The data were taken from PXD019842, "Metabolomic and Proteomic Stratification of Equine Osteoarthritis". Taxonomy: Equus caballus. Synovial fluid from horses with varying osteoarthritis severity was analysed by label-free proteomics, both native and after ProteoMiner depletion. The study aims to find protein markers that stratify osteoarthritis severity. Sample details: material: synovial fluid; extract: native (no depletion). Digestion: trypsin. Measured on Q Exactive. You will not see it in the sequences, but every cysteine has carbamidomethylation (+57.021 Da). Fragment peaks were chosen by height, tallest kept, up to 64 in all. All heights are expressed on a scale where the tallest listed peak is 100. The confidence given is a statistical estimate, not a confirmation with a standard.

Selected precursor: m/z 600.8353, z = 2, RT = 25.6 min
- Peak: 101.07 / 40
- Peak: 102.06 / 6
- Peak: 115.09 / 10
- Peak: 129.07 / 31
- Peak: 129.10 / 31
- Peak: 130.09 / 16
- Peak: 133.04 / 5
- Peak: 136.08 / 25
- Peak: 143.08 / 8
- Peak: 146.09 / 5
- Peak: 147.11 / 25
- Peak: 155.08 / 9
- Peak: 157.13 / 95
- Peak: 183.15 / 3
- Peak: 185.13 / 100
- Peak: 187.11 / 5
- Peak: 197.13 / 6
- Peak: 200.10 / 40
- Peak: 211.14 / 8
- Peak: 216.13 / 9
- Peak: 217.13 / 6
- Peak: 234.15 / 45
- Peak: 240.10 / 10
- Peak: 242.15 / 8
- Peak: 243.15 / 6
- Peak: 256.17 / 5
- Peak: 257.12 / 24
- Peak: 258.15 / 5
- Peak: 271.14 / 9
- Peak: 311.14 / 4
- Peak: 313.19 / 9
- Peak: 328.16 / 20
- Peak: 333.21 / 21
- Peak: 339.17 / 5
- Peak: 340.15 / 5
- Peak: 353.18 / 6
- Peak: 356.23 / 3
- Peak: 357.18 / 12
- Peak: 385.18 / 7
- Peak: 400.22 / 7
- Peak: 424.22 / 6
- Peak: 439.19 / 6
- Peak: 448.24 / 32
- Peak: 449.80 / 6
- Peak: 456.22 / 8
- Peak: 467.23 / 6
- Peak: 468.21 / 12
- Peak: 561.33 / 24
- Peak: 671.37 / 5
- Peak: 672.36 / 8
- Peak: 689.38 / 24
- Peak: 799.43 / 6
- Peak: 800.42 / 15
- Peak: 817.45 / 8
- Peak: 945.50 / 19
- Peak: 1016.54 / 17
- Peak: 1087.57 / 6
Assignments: {"147.11": "y1 +K", "234.15": "y2 +S", "333.21": "y3 +V", "448.24": "y4 +D", "561.33": "y5 +I", "689.38": "y6 +Q", "817.45": "y7 +Q", "945.50": "y9 +GA", "1016.54": "y10 +A", "1087.57": "y11 +A", "185.13": "b2 +LA", "256.17": "b3 +A", "313.19": "b4 +G", "129.10": "y1-18", "130.09": "y1-17", "216.13": "y2-18", "671.37": "y6-18", "672.36": "y6-17", "799.43": "y7-18", "800.42": "y7-17", "400.22": "y7-18(2+)", "157.13": "a2", "115.09": "internal AA-28", "129.07": "internal AG", "143.08": "internal AA", "187.11": "internal VS", "200.10": "internal AQ", "242.15": "internal QI", "257.12": "internal QQ", "271.14": "internal AAGA", "328.16": "internal AQQ", "357.18": "internal QID", "385.18": "internal GAQQ", "101.07": "imm. Q"}
Proposed sequence: LAAGAQQIDVSK, probability 0.99
Modifications: none | Elemental formula: C51H89N15O18 | Calculated mass: 1199.6510 Da | Explained intensity: 82% | From protein: Plasminogen (PLG, P80010) | Precursor neutral mass: 1199.656 Da | Order not shown by the fragments: none